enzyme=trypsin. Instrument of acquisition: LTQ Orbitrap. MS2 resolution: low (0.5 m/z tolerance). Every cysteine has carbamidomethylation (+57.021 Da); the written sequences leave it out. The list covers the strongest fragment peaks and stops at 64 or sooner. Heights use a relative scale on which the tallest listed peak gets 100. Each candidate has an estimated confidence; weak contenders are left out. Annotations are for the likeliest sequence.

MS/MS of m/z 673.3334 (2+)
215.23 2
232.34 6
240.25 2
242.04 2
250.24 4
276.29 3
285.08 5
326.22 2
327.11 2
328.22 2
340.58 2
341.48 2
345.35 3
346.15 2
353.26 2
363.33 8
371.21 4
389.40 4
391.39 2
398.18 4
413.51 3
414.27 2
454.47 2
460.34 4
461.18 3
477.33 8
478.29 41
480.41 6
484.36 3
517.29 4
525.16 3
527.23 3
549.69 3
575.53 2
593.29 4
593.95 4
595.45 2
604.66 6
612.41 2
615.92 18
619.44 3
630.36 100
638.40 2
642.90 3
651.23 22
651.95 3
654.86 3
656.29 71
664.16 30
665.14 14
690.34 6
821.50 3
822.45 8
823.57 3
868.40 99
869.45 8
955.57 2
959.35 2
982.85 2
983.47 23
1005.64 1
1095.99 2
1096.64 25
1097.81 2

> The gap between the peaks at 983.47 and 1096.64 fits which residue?
A gap of 113.17 fits leucine or isoleucine (L/I), residue mass 113.08.

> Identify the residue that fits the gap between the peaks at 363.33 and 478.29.
The gap amounts to 114.96; the matching residue is aspartate (D) at residue mass 115.03.

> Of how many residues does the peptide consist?
The peptide is 11 residues long.

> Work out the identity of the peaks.
656.29 (y5); 868.40 (y7); 983.47 (y8); 1096.64 (y9); 615.92 (y10(2+)); 250.24 (b2); 363.33 (b3); 478.29 (b4); 690.34 (b6); 821.50 (b7); 345.35 (b3-18); 460.34 (b4-18); 664.16 (p-18(2+)); 869.45 (y7 iso1); 1097.81 (y9 iso1)

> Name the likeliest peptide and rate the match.
DK[+6.0201]LDPDMALCR[+6.0201]
Certainty: firm, 99%
Other contenders: n/a

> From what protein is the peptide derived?
Procollagen-lysine,2-oxoglutarate 5-dioxygenase 2 (Plod2, Q9R0B9), residues 485 to 495.

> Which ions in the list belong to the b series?
b2, b3, b4, b6 and b7.

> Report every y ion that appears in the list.
y5, y7, y8, y9 and y10.